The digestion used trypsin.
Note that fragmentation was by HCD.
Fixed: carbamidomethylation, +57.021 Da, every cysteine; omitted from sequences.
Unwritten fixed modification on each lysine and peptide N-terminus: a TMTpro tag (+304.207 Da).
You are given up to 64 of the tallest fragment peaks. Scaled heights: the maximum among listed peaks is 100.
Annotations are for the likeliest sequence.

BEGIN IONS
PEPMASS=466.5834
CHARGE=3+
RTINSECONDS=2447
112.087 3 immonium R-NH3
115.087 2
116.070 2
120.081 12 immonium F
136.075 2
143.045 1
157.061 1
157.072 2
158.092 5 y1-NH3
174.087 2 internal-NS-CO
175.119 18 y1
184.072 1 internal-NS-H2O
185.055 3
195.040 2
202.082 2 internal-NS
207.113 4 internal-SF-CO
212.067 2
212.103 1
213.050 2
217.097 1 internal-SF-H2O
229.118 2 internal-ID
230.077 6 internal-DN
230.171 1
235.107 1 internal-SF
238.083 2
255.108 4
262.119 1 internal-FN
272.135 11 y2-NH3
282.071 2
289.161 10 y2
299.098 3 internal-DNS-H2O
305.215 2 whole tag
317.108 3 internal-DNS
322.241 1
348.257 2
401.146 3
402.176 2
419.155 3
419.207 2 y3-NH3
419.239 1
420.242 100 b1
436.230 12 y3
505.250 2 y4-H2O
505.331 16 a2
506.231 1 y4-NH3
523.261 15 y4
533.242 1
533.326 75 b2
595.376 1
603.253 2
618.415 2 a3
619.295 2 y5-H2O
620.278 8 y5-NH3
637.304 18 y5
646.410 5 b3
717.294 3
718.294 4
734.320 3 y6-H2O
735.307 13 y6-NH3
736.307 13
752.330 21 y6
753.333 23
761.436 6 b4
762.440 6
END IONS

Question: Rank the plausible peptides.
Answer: {"DLIDNSFNR": "very strong, 99%"}

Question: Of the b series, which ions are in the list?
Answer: b1, b2, b3 and b4.